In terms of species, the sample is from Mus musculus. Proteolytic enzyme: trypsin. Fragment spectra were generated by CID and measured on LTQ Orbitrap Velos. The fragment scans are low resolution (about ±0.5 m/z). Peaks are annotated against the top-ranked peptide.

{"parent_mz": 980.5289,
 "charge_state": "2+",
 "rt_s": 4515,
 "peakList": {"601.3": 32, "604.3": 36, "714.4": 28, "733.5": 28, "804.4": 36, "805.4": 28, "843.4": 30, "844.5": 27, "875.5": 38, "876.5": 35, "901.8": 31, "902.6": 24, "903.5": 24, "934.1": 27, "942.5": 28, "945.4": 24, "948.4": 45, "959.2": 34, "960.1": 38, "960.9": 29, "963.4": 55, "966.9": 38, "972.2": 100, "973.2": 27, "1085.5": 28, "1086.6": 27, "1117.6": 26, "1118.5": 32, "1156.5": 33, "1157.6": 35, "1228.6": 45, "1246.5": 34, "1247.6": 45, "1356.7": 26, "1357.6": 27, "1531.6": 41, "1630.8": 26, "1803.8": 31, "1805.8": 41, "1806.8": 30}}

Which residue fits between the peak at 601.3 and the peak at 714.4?
The separation is 113.1, consistent with leucine or isoleucine (L/I) at residue mass 113.1.

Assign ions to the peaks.
ion	m/z
y5	875.5
y4	804.4
y2	604.3
y8	1246.5
b9	1156.5
b4	601.3
b6	843.4
y3	733.5
b5	714.4
b8	1085.5
b11 iso1	1357.6
y7	1117.6
b11	1356.7

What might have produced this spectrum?
(+229.16)-TVGNIEELAAEC(+125.05)K(+229.16)
Est. probability: 0.99

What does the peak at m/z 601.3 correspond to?
The peak at m/z 601.3 is b4: the first 4 residues (TVGN), charge 1+.